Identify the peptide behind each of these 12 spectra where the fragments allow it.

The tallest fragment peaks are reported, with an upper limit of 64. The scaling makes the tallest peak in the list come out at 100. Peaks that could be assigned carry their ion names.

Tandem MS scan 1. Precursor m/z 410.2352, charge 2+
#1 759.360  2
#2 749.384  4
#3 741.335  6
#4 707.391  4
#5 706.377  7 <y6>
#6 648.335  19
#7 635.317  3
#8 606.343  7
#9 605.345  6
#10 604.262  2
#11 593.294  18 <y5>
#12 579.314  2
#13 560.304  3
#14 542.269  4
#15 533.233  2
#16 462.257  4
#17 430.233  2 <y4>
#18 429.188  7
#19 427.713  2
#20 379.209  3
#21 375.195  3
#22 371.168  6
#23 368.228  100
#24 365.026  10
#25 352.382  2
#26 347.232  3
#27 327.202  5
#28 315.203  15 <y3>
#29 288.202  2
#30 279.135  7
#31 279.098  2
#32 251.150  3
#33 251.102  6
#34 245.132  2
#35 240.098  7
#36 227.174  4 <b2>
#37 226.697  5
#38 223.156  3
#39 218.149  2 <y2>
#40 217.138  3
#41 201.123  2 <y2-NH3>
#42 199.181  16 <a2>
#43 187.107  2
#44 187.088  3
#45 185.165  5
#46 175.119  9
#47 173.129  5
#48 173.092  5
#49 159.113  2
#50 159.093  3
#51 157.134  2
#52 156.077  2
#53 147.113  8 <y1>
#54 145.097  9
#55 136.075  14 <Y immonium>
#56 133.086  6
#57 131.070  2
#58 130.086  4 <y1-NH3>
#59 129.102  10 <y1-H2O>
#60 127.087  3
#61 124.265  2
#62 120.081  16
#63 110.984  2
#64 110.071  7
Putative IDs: {"LIYDPAK": 0.99}
Molecular formula: C39H62N8O11 | From protein: Cyclin-dependent kinase 1 (CDK1, P06493) | Position in protein: 268-274

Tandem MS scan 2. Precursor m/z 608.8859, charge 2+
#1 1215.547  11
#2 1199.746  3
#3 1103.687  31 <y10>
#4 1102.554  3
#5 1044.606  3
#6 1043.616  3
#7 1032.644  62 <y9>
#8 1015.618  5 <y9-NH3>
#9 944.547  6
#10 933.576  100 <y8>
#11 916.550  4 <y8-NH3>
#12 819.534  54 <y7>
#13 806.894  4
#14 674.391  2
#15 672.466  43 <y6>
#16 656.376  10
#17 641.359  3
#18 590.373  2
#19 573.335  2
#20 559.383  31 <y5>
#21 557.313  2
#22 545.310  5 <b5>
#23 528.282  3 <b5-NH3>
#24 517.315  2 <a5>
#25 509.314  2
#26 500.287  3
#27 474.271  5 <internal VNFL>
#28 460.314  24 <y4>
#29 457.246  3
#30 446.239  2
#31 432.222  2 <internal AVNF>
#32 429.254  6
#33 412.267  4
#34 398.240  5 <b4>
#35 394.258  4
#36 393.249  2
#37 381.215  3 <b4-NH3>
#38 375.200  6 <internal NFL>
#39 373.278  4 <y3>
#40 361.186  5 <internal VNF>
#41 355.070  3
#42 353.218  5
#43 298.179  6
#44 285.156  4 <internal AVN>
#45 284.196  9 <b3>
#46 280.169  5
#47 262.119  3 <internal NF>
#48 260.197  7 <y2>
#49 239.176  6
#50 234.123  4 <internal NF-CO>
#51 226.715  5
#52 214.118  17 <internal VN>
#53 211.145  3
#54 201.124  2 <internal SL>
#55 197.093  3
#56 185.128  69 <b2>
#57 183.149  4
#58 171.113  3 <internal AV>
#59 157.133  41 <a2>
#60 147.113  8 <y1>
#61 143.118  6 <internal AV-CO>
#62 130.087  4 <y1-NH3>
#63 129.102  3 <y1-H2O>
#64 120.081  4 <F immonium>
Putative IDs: {"LAVNFLVSLLK": 0.99}
Molecular formula: C59H101N13O14 | From protein: Large ribosomal subunit protein uL1 (RPL10A, P62906) | Position in protein: 185-195

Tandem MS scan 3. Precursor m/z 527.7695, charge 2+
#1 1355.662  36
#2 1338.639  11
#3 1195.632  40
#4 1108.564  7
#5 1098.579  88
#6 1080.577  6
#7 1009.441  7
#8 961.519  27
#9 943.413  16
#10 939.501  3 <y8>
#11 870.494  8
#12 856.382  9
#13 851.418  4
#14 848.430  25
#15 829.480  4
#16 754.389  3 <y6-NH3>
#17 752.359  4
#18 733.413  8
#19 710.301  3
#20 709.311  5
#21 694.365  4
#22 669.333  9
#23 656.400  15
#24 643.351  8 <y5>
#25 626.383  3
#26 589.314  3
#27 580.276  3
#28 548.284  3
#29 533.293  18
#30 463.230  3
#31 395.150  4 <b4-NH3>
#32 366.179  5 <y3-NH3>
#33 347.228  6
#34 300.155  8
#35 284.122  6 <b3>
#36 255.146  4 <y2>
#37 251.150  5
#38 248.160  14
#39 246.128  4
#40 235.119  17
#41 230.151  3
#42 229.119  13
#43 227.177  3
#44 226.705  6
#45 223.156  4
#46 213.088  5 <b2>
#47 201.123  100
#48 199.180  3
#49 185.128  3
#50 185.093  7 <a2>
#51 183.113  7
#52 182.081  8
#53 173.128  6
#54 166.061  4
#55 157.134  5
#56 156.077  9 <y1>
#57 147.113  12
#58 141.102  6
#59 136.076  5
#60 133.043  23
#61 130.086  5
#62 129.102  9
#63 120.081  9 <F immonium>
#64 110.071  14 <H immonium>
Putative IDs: {"DPAQFLQVH": 0.80}

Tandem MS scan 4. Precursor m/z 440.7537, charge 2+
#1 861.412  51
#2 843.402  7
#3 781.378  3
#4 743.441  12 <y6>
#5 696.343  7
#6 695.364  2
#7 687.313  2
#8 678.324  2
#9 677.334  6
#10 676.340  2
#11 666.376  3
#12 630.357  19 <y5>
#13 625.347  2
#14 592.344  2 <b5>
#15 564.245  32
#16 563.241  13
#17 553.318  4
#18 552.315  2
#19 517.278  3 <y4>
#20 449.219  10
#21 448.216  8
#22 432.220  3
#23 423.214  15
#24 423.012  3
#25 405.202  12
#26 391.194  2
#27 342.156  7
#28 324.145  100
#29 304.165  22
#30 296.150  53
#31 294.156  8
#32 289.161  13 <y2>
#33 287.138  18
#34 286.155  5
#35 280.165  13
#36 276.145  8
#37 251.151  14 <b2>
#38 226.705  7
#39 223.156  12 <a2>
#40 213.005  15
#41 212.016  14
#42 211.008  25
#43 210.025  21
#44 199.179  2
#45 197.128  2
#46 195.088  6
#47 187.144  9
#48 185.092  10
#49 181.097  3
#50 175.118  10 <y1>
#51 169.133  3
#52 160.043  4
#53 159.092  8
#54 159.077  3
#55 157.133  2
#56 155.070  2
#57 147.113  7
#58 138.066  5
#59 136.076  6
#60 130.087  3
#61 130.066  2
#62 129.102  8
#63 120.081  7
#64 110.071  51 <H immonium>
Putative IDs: {"HLIIDNR": 0.65}

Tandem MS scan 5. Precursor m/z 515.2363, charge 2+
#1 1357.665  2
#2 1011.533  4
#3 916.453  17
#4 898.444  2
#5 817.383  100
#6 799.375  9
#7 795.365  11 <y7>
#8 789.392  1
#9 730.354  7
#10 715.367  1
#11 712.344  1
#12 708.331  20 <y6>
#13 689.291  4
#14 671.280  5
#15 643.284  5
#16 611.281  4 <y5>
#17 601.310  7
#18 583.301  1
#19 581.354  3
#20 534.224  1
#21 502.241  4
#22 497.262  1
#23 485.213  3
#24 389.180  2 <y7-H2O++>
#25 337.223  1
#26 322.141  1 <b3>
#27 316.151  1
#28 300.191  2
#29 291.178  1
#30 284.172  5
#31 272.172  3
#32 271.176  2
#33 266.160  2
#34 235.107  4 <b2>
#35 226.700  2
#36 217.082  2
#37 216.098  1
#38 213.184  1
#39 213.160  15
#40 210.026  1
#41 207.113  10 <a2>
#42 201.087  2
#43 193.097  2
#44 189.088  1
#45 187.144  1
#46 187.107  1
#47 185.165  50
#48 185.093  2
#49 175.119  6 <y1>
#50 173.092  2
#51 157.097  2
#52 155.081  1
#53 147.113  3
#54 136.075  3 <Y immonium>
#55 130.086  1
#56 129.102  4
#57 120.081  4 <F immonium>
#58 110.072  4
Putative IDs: {"SFSPGSYER": 0.95}
Molecular formula: C45H64N12O16 | From protein: Neurofibromin (NF1, P21359) | Position in protein: 2186-2194

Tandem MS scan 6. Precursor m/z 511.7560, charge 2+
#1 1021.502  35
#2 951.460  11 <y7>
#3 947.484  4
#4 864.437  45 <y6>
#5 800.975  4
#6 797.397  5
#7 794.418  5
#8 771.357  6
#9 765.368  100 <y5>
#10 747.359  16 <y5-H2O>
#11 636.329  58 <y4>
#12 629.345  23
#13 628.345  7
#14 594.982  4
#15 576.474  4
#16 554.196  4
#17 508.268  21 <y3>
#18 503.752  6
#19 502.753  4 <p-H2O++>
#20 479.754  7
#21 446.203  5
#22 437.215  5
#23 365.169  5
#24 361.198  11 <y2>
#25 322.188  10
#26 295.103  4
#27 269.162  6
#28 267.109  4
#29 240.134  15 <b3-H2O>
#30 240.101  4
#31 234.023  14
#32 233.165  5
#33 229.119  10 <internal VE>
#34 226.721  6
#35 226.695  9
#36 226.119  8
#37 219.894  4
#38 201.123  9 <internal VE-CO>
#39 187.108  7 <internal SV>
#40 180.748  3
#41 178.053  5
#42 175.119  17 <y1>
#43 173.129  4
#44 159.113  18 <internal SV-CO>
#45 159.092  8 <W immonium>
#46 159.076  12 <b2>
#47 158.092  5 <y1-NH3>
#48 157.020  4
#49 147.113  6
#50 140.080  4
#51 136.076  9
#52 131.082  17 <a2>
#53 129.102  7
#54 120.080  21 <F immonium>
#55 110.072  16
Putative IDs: {"ASVEQFWR": 0.99}
Molecular formula: C47H67N13O13 | From protein: Eukaryotic translation initiation factor 4E type 2 (EIF4E2, O60573) | Position in protein: 89-96

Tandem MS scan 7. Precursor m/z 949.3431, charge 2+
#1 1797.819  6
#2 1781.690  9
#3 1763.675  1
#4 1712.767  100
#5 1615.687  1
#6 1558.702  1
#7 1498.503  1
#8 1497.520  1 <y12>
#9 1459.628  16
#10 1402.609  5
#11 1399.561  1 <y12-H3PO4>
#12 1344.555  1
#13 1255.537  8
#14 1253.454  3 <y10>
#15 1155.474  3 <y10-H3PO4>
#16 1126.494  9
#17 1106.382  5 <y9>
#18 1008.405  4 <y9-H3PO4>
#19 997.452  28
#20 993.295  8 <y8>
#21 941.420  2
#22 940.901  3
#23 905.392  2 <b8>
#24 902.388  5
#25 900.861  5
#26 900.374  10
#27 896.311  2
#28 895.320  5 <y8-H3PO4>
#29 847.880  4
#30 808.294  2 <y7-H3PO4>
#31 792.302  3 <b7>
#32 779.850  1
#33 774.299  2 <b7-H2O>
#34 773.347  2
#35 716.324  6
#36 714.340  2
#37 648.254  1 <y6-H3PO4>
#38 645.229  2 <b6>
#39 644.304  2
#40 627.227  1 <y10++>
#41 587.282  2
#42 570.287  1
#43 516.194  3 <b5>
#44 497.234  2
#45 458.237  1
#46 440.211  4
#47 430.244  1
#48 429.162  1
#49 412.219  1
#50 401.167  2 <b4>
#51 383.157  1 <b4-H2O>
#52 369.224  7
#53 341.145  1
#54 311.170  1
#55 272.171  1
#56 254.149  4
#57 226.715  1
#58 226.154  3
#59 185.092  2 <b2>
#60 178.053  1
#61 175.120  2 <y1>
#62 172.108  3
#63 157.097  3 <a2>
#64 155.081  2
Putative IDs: {"SPSEDEFLSC[Carbamidomethyl]DSSS[Phospho]DR": 0.40, "SPSEDEFLSC[Carbamidomethyl]DSS[Phospho]SDR": 0.30, "SPSEDEFLSC[Carbamidomethyl]DS[Phospho]SSDR": 0.30}
From protein: Ubiquitin carboxyl-terminal hydrolase 20 (USP20, Q9Y2K6) | Position in protein: 277-292

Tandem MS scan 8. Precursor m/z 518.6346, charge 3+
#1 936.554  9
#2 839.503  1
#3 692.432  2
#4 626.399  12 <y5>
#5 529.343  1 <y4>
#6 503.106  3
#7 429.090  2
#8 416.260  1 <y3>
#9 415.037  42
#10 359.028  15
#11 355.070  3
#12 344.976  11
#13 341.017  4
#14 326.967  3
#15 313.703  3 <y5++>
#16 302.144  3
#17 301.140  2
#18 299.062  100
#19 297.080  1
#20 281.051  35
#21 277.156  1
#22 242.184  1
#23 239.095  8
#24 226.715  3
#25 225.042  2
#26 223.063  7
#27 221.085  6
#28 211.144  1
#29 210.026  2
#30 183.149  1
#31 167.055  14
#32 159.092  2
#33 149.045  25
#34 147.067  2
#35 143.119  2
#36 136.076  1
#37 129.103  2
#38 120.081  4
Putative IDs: {"SAQGTSAPLLPLLQR as its M+2 isotope": 0.50}

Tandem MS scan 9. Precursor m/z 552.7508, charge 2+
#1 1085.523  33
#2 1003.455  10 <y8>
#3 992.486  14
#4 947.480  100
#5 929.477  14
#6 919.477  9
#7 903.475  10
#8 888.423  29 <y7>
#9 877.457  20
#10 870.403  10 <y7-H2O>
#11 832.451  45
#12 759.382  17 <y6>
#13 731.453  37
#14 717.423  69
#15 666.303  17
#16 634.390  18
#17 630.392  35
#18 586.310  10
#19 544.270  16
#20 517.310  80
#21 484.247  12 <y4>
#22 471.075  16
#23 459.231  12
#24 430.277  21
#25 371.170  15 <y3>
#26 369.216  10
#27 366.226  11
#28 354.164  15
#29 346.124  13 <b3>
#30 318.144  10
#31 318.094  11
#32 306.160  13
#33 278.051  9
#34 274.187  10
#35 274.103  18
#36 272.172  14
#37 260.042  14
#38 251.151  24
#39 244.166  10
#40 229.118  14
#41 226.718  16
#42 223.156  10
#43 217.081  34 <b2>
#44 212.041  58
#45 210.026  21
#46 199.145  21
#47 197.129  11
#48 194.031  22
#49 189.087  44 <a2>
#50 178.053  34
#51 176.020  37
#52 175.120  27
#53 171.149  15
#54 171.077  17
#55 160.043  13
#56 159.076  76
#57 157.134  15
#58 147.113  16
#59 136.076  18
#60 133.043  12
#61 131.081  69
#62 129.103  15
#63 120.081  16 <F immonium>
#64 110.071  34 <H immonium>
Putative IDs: {"TDEFQLHTN": 0.70}

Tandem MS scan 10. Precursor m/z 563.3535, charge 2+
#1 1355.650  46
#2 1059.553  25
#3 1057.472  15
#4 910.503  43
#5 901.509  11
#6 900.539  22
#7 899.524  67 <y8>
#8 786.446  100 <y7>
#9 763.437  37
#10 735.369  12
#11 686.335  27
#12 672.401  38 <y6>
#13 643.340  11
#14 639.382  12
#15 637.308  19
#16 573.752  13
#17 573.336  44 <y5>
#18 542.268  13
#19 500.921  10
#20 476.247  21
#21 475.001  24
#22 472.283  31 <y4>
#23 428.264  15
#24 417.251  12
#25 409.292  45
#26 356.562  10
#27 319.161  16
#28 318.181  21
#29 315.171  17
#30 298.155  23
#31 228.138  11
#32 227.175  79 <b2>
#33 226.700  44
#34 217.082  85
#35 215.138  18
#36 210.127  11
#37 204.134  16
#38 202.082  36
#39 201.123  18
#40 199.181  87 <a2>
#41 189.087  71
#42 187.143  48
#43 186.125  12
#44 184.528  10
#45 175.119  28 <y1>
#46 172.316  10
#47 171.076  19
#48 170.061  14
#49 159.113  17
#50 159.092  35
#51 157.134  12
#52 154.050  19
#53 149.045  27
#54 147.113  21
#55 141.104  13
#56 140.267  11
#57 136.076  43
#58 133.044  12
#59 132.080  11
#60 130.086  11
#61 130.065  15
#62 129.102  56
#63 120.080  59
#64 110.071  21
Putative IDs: {"LLLNVTPTVR": 0.99}
Molecular formula: C51H92N14O14 | From protein: SCY1-like protein 2 (SCYL2, Q6P3W7) | Position in protein: 306-315

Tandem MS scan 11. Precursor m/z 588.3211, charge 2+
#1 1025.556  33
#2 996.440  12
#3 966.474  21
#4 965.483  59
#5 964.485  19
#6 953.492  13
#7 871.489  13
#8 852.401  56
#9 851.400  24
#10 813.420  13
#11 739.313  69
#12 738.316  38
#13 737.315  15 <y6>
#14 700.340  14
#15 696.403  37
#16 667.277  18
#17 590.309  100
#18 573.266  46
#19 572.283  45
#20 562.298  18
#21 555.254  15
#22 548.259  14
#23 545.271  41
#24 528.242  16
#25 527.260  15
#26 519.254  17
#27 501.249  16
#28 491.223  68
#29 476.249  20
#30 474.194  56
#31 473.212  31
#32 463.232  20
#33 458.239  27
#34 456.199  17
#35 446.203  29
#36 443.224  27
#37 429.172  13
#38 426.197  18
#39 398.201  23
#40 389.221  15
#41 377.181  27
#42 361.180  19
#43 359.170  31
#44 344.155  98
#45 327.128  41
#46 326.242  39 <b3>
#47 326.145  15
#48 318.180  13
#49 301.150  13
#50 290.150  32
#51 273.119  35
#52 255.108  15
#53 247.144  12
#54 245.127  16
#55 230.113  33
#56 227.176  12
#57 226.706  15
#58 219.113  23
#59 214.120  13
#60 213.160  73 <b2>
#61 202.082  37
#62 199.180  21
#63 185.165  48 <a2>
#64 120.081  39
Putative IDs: {"VLLIAEEC[Carbamidomethyl]TK": 0.30}

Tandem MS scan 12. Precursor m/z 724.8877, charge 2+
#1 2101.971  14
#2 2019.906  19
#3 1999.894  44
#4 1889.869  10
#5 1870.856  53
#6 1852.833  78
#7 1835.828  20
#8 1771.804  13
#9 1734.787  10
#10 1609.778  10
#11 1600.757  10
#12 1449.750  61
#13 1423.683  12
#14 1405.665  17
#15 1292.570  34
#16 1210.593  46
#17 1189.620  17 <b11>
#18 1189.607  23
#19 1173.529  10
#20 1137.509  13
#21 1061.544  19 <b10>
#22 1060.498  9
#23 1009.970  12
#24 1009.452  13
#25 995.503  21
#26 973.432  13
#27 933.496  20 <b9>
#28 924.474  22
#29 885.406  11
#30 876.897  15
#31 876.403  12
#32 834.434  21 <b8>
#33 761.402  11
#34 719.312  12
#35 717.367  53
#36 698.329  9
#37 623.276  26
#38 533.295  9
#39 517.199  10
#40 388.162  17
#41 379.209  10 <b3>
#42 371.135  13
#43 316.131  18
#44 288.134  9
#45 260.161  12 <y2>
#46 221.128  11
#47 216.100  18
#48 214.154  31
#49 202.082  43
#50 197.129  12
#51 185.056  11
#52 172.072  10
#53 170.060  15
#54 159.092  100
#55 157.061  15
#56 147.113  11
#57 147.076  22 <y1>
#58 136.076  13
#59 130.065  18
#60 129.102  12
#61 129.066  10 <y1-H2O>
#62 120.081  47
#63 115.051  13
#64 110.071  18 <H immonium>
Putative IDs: {"IHQIGPGMVQQIQ": 0.85}
Molecular formula: C63H105N19O18S | From protein: DnaJ homolog subfamily A member 1 (DNAJA1, P31689) | Position in protein: 162-174

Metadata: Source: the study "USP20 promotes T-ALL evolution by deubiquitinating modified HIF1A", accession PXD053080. Species: Homo sapiens. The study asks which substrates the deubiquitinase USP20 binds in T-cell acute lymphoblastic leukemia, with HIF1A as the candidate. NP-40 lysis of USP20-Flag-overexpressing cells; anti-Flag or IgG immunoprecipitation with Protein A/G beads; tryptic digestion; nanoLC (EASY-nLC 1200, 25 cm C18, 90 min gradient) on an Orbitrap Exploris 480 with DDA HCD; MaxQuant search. Protease: trypsin. Spectrometer: Orbitrap Exploris 480. Peaks come from MaxQuant's processed lists, in which most multiply charged fragments are given as 1+.